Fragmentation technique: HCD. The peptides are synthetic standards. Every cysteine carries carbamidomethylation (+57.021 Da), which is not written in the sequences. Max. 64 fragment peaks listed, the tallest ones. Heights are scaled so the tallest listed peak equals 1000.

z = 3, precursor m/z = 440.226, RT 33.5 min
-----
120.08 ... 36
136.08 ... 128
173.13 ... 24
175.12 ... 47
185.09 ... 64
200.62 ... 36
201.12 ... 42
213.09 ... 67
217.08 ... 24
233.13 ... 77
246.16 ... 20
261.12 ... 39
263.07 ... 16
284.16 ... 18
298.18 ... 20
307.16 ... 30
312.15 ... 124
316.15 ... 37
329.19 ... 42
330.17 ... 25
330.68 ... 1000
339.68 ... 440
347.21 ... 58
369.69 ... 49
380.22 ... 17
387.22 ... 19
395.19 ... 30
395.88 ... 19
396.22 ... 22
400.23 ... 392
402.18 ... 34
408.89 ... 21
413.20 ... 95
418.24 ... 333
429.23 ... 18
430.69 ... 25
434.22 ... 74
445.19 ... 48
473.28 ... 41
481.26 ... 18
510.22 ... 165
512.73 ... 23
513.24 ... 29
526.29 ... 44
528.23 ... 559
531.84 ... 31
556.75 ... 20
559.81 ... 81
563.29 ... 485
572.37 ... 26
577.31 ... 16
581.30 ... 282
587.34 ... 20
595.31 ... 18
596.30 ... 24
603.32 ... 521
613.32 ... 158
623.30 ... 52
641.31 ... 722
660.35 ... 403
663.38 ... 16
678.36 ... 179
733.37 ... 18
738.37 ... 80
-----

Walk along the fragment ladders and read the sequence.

Precursor: m/z 440.226; charge: 3+; neutral mass: 1317.656 Da.

y ions, from the C-terminus, starting at water plus a proton (19.018):
y1 175.12: +156.10 = R
y2 246.16: +71.04 = A
y3 347.21: +101.05 = T
y4 418.24: +71.03 = A
y5 581.30: +163.06 = Y
y6 678.36: +97.06 = P
Remaining mass between the last y ion and MH+: 640.30 = a gap (residues unknown)

The b ladder begins at 1.007 (a proton) and is read from the N-terminus:
b2 213.09: +212.08 = a gap consistent with D + P
b3 312.15: +99.06 = V
b4 413.20: +101.05 = T
b5 528.23: +115.03 = D
b6 641.31: +113.08 = L/I
b7 738.37: +97.06 = P

These steps get as far as [212.08]VTDLPYATAR, leaving the gaps open. I and L are not distinguished.

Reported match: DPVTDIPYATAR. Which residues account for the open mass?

- DP: calculated 212.080, observed 212.08
Peptide mass: 1317.656 Da (calculated).

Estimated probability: 99%
Annotation:
imm(Y): 136.08
internal VT-CO: 173.13
y1: 175.12
a2: 185.09
y4-H2O++: 200.62
internal VT: 201.12
b2: 213.09
internal TD: 217.08
internal PY-CO: 233.13
y2: 246.16
internal PY: 261.12
a3: 284.16
internal PVT: 298.18
b3: 312.15
internal VTD: 316.15
y3-H2O: 329.19
internal TDI: 330.17
y6-H2O++: 330.68
y6++: 339.68
y3: 347.21
y7-H2O++: 387.22
b4-H2O: 395.19
y4-H2O: 400.23
b4: 413.20
y4: 418.24
internal VTDI: 429.23
precursor-H2O+++: 434.22
b5-H2O: 510.22
internal PVTDI: 526.29
b5: 528.23
y5-H2O: 563.29
y5: 581.30
a6: 613.32
b6-H2O: 623.30
b6: 641.31
y6-H2O: 660.35
y6: 678.36
b7: 738.37